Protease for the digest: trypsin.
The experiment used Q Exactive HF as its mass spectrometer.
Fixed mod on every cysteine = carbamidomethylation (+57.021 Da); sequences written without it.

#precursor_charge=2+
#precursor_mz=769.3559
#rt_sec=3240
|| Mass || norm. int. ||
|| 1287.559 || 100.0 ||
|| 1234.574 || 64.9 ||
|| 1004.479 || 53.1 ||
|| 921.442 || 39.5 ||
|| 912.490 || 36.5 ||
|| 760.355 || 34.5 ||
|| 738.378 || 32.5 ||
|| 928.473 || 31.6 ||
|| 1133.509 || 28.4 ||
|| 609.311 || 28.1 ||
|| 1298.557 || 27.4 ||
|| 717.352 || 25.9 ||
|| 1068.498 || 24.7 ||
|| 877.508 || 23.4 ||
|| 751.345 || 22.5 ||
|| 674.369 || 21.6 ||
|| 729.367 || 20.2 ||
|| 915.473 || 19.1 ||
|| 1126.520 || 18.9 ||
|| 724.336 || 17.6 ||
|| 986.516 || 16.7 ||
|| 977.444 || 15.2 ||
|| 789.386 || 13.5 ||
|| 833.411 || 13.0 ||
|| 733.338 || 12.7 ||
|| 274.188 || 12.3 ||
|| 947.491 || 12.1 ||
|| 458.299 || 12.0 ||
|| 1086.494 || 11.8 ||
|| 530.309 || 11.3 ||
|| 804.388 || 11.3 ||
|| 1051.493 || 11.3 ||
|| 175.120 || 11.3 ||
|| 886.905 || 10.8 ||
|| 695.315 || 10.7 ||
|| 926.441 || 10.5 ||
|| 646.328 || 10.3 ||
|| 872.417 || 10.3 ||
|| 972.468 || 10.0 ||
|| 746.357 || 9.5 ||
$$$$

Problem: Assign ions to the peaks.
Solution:
ion	m/z
y1	175.120
y5	674.369
y6	789.386
y7	926.441
y8	1086.494
y10	1287.559
b8	977.444
parent-18^2+	760.355

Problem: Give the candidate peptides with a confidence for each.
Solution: HLSNCHDIWAER
Probability: 99%

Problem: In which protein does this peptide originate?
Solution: Adenylosuccinate synthetase (BN1205_109530, B9QP78, Toxoplasma gondii), residues 13 to 24.

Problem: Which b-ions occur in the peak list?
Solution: b8.

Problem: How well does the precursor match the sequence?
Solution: The m/z should be 769.3519 in theory, so the error is +5.2 ppm.